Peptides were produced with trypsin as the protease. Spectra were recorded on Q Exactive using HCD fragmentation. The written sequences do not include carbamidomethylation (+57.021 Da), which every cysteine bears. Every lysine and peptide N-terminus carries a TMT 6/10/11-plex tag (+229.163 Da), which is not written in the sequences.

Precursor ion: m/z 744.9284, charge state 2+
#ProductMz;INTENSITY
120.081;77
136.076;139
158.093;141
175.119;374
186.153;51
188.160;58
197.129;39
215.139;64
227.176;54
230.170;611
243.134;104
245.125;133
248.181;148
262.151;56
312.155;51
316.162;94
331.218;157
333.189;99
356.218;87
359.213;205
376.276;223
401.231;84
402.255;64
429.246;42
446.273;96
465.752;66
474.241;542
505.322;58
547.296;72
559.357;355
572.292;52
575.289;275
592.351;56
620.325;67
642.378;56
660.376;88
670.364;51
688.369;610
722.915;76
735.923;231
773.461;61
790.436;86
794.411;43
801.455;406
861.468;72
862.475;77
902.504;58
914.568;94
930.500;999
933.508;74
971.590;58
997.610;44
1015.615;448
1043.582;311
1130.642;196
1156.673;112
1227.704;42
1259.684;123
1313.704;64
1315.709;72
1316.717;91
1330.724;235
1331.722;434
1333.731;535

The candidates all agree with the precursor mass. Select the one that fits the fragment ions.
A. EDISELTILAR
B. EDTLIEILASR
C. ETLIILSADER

B, sequence EDTLIEILASR. The counts of b and y ions that match are 5 for A, 17 for B and 3 for C.

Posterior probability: 0.99
Assignments: 930.500 b(6) | 230.170 tag ion | 688.369 b(4) | 474.241 b(2) | 1015.615 y(9) | 801.455 b(5) | 175.119 y(1) | 559.357 y(5) | 1043.582 b(7) | 575.289 b(3) | 735.923 prec-H2O^2 | 359.213 b(1) | 1130.642 y(10) | 331.218 a(1) | 158.093 y(1)-NH3 | 245.125 y(2)-NH3 | 1156.673 b(8) | 243.134 int. IE | 333.189 y(3) | 446.273 y(4) | 316.162 y(3)-NH3 | 914.568 y(8) | 660.376 a(4) | 356.218 int. LIE | 547.296 a(3) | 215.139 int. TL | 773.461 a(5) | 902.504 a(6) | 262.151 y(2) | 227.176 int. LI | 670.364 b(4)-H2O | 997.610 y(9)-H2O | 429.246 y(4)-NH3 | 1227.704 b(9) | 197.129 int. TL-H2O